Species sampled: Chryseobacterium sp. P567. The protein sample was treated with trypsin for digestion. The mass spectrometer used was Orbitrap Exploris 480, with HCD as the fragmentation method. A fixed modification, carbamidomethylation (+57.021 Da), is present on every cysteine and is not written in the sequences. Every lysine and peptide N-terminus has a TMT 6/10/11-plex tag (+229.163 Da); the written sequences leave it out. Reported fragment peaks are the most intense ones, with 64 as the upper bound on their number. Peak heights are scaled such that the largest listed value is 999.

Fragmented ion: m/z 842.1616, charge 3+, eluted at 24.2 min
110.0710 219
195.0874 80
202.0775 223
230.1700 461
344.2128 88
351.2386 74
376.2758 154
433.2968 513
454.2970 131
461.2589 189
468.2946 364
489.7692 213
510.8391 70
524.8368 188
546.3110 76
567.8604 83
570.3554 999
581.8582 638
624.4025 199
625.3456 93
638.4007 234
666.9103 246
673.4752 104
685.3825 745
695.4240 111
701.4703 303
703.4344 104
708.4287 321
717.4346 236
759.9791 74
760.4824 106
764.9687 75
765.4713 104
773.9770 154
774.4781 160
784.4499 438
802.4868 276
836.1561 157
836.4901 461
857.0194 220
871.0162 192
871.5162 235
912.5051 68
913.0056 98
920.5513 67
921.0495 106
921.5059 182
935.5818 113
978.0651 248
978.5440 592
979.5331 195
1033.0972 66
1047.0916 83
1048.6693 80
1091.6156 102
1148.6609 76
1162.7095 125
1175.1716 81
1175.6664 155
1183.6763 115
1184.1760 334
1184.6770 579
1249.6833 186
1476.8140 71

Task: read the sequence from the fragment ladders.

With a charge of 3+, the precursor at m/z 842.1616 amounts to 2523.463 Da as a neutral molecule.

y-ion series, C-terminus onward, starting at 19.018 (water plus a proton):
y1 376.2758: +357.2580 = K(+229.16)
y2 433.2968: +57.0210 = G
y3 570.3554: +137.0586 = H
y4 685.3825: +115.0271 = D
y5 784.4499: +99.0674 = V
y6 921.5059: +137.0560 = H
y8 1091.6156: +170.1097 = a gap, perhaps A + V, or G + L/I
y10 1249.6833: +158.0677 = a gap, perhaps A + S, or G + T
y12 1476.8140: +227.1307 = a gap, perhaps A + R, or L/I + N, or Q + V
Last y ion to whole peptide (MH+): 1047.66 = an unassigned stretch

The b series is read from the N-terminus and starts from a proton (1.007):
b1 344.2128: +343.2055 = N with the terminal +229.16
b2 701.4703: +357.2575 = K(+229.16)
b4 935.5818: +234.1115 = a gap, perhaps A + Y, or F + S, or H + P
b5 1048.6693: +113.0875 = L/I
b6 1162.7095: +114.0402 = N

The complement of y 1249.6833 lies 113.08 from b 1162.7095: L/I

These steps get as far as NK<gap 234.1115>LNL<gap 158.0677><gap 170.1097>HVDHGK, leaving the gaps open. Mass does not tell L from I, so L stands for either.

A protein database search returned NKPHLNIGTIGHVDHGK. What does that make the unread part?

PH weighs 234.112, for the gap of 234.1115.
GT weighs 158.069, for the gap of 158.0677.
IG weighs 170.106, for the gap of 170.1097.
Peptide mass: 2523.464 Da (calculated).

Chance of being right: 0.99
Ions assigned: 110.0710 [immonium H], 195.0874 [internal GH], 230.1700 [tag ion], 344.2128 [b1], 351.2386 [b2(2+)], 376.2758 [y1], 433.2968 [y2], 461.2589 [y6(2+)], 468.2946 [b4(2+)], 489.7692 [y7(2+)], 524.8368 [b5(2+)], 546.3110 [y8(2+)], 570.3554 [y3], 581.8582 [b6(2+)], 625.3456 [y10(2+)], 638.4007 [b7(2+)], 666.9103 [b8(2+)], 673.4752 [a2], 685.3825 [y4], 701.4703 [b2], 708.4287 [b9-H2O(2+)], 717.4346 [b9(2+)], 764.9687 [b10-H2O(2+)], 765.4713 [b10-H2O(2+) 13C], 773.9770 [b10(2+)], 774.4781 [b10(2+) 13C], 784.4499 [y5], 802.4868 [b11(2+)], 836.1561 [precursor-H2O(3+)], 836.4901 [precursor-NH3(3+)], 871.0162 [b12(2+)], 871.5162 [b12(2+) 13C], 912.5051 [y15(2+)], 913.0056 [y15(2+) 13C], 920.5513 [b13(2+)], 921.0495 [b13(2+) 13C], 921.5059 [y6], 935.5818 [b4], 978.0651 [b14(2+)], 1048.6693 [b5], 1091.6156 [y8], 1162.7095 [b6], 1249.6833 [y10], 1476.8140 [y12]